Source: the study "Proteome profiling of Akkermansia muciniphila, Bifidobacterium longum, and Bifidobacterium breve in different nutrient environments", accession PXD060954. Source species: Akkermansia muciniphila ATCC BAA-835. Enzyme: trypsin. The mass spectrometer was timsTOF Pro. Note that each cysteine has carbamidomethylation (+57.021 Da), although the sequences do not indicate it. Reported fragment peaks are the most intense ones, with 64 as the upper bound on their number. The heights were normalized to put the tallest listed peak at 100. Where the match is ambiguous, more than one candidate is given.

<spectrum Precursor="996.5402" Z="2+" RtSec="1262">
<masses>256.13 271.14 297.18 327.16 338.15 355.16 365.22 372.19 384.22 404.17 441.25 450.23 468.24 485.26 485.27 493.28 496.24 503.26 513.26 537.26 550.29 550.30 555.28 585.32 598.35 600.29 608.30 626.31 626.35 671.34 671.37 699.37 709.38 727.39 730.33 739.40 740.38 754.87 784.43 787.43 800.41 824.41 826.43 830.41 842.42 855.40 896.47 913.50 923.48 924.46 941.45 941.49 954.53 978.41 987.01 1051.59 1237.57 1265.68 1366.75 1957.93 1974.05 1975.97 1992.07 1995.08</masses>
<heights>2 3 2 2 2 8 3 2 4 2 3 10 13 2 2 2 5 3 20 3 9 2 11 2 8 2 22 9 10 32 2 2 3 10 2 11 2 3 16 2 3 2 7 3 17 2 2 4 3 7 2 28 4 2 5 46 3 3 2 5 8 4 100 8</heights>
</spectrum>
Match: LENGVLTDVPAVLPAEQAR (0.99)
PTMs: none | Elemental formula: C87H146N24O29 | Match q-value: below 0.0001 | Species: Akkermansia muciniphila | Precursor neutral mass: 1991.066 Da | Stretches of unproven order: L1-V5, A11-V12, P14-A15, E16-R19
Fragment matches: 1992.07 (prec); 1051.59 (y10); 671.34 (y6); 941.49 (b9); 513.26 (b5); 842.42 (b8); 784.43 (y7); 626.35 (b6); 727.39 (b7); 924.46 (b9-NH3); 496.24 (b5-NH3); 913.50 (a9); 954.53 (y9); 384.22 (internal-NGVL); 271.14 (internal-NGV); 503.26 (y4); 923.48 (b9-H2O); 1265.68 (y12); 709.38 (b7-H2O); 485.27 (a5); 824.41 (b8-H2O); 1366.75 (y13)